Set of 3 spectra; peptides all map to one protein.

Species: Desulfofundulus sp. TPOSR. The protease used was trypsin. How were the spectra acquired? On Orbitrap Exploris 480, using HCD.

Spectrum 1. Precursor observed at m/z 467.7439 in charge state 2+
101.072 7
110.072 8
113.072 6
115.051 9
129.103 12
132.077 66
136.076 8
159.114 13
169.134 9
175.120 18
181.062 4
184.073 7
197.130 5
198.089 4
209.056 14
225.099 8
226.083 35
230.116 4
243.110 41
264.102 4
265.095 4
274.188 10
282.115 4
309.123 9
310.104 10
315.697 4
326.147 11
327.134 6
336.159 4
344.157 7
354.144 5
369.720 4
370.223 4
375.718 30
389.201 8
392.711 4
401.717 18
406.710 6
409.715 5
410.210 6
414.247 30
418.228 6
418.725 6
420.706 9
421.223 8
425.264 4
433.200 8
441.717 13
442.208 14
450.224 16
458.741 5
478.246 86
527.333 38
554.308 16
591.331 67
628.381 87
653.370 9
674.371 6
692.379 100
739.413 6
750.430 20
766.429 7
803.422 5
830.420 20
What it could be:
  NQTLGM(ox)VR (very high)
Peak assignments:
mz,ion
175.120,y1
274.188,y2
421.223,y3
478.246,y4
591.331,y5
692.379,y6
243.110,b2
344.157,b3
414.247,y4-CH4SO
527.333,y5-CH4SO
628.381,y6-CH4SO
674.371,y6-H2O
401.717,y7-H2O++
225.099,b2-H2O
226.083,b2-NH3
326.147,b3-H2O
327.134,b3-NH3
458.741,prec-H2O++
230.116,int(QT)
101.072,imm(Q)

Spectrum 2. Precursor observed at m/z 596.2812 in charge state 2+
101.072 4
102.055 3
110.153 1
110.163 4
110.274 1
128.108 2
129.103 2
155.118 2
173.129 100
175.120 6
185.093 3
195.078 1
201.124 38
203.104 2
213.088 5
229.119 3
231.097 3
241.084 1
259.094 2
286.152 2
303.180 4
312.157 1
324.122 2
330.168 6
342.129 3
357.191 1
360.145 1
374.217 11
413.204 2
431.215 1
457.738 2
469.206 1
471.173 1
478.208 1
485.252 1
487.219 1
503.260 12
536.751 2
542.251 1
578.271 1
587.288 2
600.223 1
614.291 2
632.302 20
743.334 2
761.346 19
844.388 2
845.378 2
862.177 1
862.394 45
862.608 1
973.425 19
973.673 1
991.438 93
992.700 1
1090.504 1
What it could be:
  TVETEEEAQR (very high)
Peak assignments:
mz,ion
175.120,y1
303.180,y2
374.217,y3
503.260,y4
632.302,y5
761.346,y6
862.394,y7
991.438,y8
1090.504,y9
201.124,b2
330.168,b3
431.215,b4
286.152,y2-NH3
357.191,y3-NH3
485.252,y4-H2O
614.291,y5-H2O
743.334,y6-H2O
844.388,y7-H2O
973.425,y8-H2O
487.219,y8-H2O++
536.751,y9-H2O++
312.157,b3-H2O
413.204,b4-H2O
542.251,b5-H2O
173.129,a2
203.104,int(ET-CO)
213.088,int(ET-H2O)
229.119,int(VE)
231.097,int(ET)
241.084,int(EE-H2O)
259.094,int(EE)
101.072,imm(Q)
102.055,imm(E)

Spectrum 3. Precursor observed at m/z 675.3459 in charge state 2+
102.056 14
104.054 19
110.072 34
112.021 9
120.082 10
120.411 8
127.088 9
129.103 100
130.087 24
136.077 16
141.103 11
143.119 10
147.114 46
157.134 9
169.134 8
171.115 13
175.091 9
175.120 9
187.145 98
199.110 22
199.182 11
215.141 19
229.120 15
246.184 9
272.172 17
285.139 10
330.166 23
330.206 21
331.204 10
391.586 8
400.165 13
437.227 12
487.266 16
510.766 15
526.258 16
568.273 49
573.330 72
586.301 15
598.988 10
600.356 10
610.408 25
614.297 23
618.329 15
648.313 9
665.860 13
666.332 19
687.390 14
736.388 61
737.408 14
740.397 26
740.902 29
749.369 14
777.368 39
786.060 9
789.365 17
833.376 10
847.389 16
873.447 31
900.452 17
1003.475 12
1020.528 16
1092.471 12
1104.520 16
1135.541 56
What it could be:
  TIDFHYPETVK (very high)
Peak assignments:
mz,ion
147.114,y1
246.184,y2
573.330,y5
736.388,y6
873.447,y7
437.227,y7++
1020.528,y8
510.766,y8++
1135.541,y9
568.273,y9++
215.141,b2
330.166,b3
614.297,b5
777.368,b6
1104.520,b9
129.103,y1-H2O
130.087,y1-NH3
330.206,y3-NH3
1003.475,y8-NH3
187.145,a2
586.301,a5
749.369,a6
666.332,prec-H2O++
229.120,int(ID)
400.165,int(DFH)
102.056,imm(E)
110.072,imm(H)
120.082,imm(F)
136.077,imm(Y)

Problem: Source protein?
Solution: Acetolactate synthase (SAMN02745219_01101, A0A1M6E5D1, Desulfofundulus thermosubterraneus).

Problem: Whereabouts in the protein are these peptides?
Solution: TIDFHYPETVK (167-177), NQTLGMVR (463-470), TVETEEEAQR (505-514).

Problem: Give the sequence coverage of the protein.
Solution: 29 of 554 amino acid residues (5%).